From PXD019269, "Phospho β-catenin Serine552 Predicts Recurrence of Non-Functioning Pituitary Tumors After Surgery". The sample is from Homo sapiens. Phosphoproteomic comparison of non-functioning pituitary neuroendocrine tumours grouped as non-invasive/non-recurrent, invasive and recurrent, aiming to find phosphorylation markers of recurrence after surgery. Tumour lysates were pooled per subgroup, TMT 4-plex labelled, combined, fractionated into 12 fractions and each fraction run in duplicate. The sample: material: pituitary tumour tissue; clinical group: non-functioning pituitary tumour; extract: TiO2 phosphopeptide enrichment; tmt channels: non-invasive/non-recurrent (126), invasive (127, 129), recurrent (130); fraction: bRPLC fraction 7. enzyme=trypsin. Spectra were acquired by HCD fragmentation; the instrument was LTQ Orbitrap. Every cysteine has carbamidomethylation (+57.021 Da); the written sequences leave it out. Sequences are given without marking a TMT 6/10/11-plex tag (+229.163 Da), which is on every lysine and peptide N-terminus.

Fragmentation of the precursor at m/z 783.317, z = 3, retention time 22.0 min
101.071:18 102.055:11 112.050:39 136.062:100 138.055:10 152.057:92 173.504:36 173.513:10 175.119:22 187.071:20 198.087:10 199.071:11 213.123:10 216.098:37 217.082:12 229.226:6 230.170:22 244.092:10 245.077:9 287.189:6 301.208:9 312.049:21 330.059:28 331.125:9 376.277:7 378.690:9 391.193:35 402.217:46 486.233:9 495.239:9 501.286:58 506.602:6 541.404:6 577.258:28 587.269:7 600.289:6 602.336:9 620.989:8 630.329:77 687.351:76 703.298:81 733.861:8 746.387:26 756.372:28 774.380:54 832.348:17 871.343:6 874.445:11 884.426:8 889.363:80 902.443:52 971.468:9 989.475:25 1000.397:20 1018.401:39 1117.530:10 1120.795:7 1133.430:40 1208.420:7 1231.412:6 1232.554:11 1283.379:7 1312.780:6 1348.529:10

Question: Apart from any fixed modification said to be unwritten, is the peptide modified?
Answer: Yes. To be listed: phosphorylation on S15.

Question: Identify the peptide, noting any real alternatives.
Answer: {"GDVEGSQSQDEGEGS(ph)GESER": "99%"}

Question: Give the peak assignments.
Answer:
Imm-Q	101.071
Imm-E	102.055
y(1)	175.119
internal EG	187.071
internal SQ-H2O	198.087
internal ES-H2O	199.071
internal SQ	216.098
internal ES	217.082
cleaved tag	230.170
internal QD	244.092
internal DE	245.077
b(1)	287.189
internal SQD	331.125
y(3)	391.193
b(2)	402.217
b(3)	501.286
y(5)	577.258
a(4)	602.336
b(4)	630.329
b(5)	687.351
y(7)-H3PO4	703.298
a(6)	746.387
b(6)-H2O	756.372
b(6)	774.380
y(8)-H3PO4	832.348
a(7)	874.445
b(7)-H2O	884.426
y(9)-H3PO4	889.363
b(7)	902.443
b(8)-H2O	971.468
b(8)	989.475
y(10)-H3PO4	1018.401
b(9)	1117.530
y(11)-H3PO4	1133.430
y(11)	1231.412
b(10)	1232.554
y(13)-H3PO4	1348.529

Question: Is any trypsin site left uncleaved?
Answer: Zero.

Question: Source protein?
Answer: Structural maintenance of chromosomes protein 3 (SMC3, Q9UQE7), residues 1060 to 1079.

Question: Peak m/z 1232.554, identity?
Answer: The ion b(10) accounts for m/z 1232.554: the first 10 residues (GDVEGSQSQD), charge 1+.

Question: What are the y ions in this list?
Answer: y1, y3, y5 and y11.